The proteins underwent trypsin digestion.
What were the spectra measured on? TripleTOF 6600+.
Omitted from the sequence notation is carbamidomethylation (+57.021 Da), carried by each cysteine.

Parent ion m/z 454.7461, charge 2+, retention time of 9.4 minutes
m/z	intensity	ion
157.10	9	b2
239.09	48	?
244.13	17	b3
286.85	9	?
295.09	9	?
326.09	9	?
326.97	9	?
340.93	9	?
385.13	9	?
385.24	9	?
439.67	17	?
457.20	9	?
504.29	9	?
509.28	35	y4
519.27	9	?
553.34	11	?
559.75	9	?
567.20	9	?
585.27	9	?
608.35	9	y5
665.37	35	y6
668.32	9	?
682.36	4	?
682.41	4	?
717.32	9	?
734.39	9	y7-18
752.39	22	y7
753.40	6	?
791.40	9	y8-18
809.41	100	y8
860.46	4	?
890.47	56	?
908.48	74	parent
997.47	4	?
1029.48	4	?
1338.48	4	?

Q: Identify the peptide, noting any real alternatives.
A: VGSGVSQFK
Match confidence: 99%
Lower-ranked matches: nothing close

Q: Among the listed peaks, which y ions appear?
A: y4, y5, y6, y7 and y8.

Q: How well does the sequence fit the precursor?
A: Compared with the calculated m/z (454.7454), the error amounts to +1.4 ppm.